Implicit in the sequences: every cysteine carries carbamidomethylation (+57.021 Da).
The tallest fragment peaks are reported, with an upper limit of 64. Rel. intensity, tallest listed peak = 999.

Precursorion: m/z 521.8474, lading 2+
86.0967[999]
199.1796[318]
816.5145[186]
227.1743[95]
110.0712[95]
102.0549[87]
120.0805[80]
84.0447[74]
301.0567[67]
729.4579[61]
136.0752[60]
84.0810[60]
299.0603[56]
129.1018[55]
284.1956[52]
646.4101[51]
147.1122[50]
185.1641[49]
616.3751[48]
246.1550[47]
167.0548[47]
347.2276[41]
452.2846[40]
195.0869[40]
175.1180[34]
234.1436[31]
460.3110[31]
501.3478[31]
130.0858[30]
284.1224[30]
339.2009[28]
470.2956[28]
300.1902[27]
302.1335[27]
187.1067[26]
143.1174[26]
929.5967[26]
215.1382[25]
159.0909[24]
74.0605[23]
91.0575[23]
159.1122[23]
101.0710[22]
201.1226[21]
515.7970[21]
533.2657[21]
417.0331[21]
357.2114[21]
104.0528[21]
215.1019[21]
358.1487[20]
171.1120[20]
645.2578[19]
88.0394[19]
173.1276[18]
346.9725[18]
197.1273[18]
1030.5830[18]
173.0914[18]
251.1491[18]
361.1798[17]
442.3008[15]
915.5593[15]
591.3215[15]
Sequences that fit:
- LLGLSVLLSK 0.99
Mods: none | Mass error: +0.4 ppm | Bond coverage: 8 of 9 | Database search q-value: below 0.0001 | Protein: Vacuolar protein-sorting-associated protein 36 (VPS36, A0A671VRP0) | Protein's organism: Sparus aurata | Order taken from the database: S5-V6
Labelled peaks: 147.1122 -> y1 +K, 234.1436 -> y2 +S, 347.2276 -> y3 +L, 460.3110 -> y4 +L, 646.4101 -> y6 +SV, 816.5145 -> y8 +GL, 929.5967 -> y9 +L, 227.1743 -> b2 +LL, 284.1956 -> b3 +G, 129.1018 -> y1-H2O, 130.0858 -> y1-NH3, 442.3008 -> y4-H2O, 199.1796 -> a2, 143.1174 -> internal LG-CO, 159.1122 -> internal SV-CO, 171.1120 -> internal LG, 173.1276 -> internal LS-CO, 187.1067 -> internal SV, 201.1226 -> internal LS, 300.1902 -> internal LSV, 357.2114 -> internal GLSV, 84.0810 -> imm K-NH3, 86.0967 -> imm L/I
Likely interfering peptide: GHYTEGAELVDSVLDVVRK, 4+, precursor 522.52. Ions: 195.0869 -> b2, 358.1487 -> b3, 501.3478 -> y4, 616.3751 -> y5, 645.2578 -> b6, 729.4579 -> y6, 915.5593 -> y8, 1030.5830 -> y9

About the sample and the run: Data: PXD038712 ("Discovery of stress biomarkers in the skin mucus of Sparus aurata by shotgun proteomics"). Source species: Sparus aurata. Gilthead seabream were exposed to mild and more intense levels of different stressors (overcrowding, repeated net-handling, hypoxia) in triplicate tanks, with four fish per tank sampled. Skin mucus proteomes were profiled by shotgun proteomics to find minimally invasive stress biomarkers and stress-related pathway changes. The sample: material: skin mucus; treatment: hypoxia. Proteins were proteolysed with trypsin. Spectra were acquired on Q Exactive.